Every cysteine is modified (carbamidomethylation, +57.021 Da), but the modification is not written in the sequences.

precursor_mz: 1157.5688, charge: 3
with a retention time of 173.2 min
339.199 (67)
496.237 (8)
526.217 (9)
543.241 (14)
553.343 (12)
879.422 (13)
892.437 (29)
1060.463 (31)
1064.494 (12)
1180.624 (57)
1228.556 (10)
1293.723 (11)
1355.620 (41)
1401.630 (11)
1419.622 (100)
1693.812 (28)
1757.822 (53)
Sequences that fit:
- DLDQASMEAVVSLLAGLPLQPEEGDGVELM(+15.99)EAK	0.60
Peak annotations:
339.199 (67) <unassigned>
496.237 (8) <unassigned>
526.217 (9) <b5-NH3>
543.241 (14) <b5>
553.343 (12) <unassigned>
879.422 (13) <y16^2+>
892.437 (29) <y8>
1060.463 (31) <b10>
1064.494 (12) <y10>
1180.624 (57) <unassigned>
1228.556 (10) <b12-H2O>
1293.723 (11) <unassigned>
1355.620 (41) <unassigned>
1401.630 (11) <y13-H2O>
1419.622 (100) <y13>
1693.812 (28) <unassigned>
1757.822 (53) <y16>

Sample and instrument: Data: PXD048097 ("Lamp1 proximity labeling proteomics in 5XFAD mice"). The specimen is from Mus musculus. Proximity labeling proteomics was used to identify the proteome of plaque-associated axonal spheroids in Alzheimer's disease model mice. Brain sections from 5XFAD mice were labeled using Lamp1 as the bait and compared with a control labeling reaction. Protease used: trypsin. Instrument = Q Exactive; fragmentation = HCD.